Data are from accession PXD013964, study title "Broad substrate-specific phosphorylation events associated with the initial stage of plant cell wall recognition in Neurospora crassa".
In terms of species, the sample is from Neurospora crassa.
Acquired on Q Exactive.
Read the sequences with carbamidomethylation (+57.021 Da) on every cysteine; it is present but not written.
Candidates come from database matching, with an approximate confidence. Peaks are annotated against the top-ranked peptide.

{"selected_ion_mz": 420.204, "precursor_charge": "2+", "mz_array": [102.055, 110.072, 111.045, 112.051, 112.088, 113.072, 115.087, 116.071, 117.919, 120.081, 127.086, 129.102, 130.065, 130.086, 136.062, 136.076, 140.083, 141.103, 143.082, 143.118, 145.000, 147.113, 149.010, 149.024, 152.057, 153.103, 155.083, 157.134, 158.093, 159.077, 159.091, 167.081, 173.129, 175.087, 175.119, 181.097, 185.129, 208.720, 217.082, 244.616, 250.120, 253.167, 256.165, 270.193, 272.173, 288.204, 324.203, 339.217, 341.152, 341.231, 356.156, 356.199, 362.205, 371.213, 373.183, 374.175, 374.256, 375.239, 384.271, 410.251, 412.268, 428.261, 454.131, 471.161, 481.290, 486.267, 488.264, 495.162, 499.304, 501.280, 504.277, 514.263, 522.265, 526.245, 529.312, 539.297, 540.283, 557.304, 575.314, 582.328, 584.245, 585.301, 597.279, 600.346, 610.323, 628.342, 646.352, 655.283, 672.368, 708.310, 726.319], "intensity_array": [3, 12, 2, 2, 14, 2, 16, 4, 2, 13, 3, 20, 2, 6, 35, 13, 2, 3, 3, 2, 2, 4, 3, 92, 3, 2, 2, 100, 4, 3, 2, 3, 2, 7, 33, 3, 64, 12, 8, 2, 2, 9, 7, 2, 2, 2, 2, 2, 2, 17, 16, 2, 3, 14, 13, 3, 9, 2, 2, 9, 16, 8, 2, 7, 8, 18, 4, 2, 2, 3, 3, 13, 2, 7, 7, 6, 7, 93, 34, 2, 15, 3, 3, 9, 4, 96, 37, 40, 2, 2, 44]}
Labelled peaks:
y1 +R: 175.12
y2 +L: 288.20
y5 +T(ph)EG: 655.28
y6 +A: 726.32
b2 +LA: 185.13
y1-17: 158.09
y2-18: 270.19
y5-98: 557.30
y6-98: 628.34
y6-18: 708.31
a2: 157.13
parent-98(2+): 371.21
E immonium: 102.06
R-17 immonium: 112.09
Possible identities:
* LAT(ph)EGLR, probability 0.85
* LAET(ph)GLR, probability 0.10
Chemical formula: C32H59N10O14P
Calculated monoisotopic mass: 838.3950 Da
Explained intensity: 45%
Cleavages seen: 4 of 6